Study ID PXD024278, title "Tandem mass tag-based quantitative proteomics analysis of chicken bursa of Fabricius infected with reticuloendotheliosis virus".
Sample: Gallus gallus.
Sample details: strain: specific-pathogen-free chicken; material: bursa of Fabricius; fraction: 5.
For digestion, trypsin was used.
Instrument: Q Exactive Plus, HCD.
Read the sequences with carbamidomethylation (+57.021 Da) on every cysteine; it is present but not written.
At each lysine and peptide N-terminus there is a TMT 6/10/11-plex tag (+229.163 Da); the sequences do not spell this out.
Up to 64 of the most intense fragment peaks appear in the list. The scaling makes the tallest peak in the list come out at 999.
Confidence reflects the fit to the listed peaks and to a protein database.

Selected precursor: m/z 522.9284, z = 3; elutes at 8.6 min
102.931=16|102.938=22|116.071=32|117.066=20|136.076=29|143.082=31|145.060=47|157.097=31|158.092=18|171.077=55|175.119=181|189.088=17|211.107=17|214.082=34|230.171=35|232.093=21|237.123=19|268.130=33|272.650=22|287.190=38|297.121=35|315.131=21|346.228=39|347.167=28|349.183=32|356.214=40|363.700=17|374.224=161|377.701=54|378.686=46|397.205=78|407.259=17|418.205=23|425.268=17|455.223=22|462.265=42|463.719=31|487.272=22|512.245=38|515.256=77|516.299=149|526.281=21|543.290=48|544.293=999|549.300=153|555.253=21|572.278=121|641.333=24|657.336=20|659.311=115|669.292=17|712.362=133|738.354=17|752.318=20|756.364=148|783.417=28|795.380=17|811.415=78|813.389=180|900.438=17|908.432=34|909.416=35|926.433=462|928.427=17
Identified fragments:
* 117.07 = SG-CO internal
* 143.08 = P[Oxidation]G-CO internal
* 145.06 = SG internal
* 158.09 = y1-NH3+
* 171.08 = P[Oxidation]G internal
* 175.12 = y1+
* 211.11 = PP[Oxidation] internal
* 230.17 = intact tag
* 268.13 = P[Oxidation]GP internal
* 287.19 = b1+
* 346.23 = a2+
* 347.17 = y3+
* 356.21 = b2-H2O+
* 374.22 = b2+
* 378.69 = y8++
* 418.21 = y4+
* 463.72 = y10++
* 487.27 = b3+
* 512.25 = y11++
* 515.26 = y5+
* 516.30 = a4+
* 526.28 = b4-H2O+
* 544.29 = b4+
* 555.25 = y6-NH3+
* 572.28 = y6+
* 659.31 = y7+
* 738.35 = y8-H2O+
* 756.36 = y8+
* 783.42 = a7+
* 795.38 = y9-H2O+
* 811.42 = b7+
* 813.39 = y9+
* 926.43 = y10+
ID: GSP[Oxidation]GPP[Oxidation]GPSGPAGDR
Chance of being right: 90%
Chemical formula: C62[13C]4H104N19[15N]O24 | Monoisotopic mass: 1565.7637 Da | Precursor error: -0.2 ppm | Bonds covered: 13 of 14 | Source protein: Collagen alpha-1(III) chain (Fragments) (COL3A1, P12105) | Protein positions: 509-523 | Taxon: Gallus gallus | Stretches of unproven order: G13-D14